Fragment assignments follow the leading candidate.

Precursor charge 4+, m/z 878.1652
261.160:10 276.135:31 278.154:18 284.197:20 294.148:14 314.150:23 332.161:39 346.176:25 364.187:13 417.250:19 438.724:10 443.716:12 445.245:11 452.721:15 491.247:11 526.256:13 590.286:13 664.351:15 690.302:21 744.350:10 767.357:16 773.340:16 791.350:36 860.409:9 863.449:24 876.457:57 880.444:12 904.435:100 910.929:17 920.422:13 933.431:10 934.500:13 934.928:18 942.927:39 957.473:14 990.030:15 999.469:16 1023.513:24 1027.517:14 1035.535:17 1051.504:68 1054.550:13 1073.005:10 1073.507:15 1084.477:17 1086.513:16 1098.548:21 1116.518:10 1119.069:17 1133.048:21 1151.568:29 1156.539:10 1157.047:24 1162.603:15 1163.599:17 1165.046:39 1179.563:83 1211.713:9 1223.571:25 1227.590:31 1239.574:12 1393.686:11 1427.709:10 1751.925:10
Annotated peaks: 278.154 y_2, 957.473 y_8, 1086.513 y_9, 1223.571 y_10, 1393.686 y_12, 942.927 y_17 2+, 999.469 y_18 2+, 1073.005 y_19 2+, 1116.518 y_20 2+, 690.302 b_5, 791.350 b_6, 910.929 y_17-CH4SO 2+, 773.340 b_6-H2O, 1073.507 y_19 2+ isotope
Interpretation: FRC(+57.02)PETVFQP(+15.99)SFIGM(+15.99)ESAGIHETTYNSIMK (fairly high)
PTMs: carbamidomethylation on C3, oxidation on P10 and oxidation on M15
Chemical formula: C154H233N39O49S3
Theoretical neutral mass: 3508.6101 Da
Order not shown by the fragments: F1-E5, V7-P10, G14-A18, G19-I20, T23-I28, M29-K30

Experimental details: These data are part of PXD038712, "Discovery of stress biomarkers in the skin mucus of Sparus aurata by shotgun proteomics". Sample source (organism): Sparus aurata. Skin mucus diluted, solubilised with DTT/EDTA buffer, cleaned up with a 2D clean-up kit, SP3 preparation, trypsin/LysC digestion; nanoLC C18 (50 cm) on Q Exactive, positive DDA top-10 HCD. Proteins were cut into peptides with trypsin. Spectra from Q Exactive.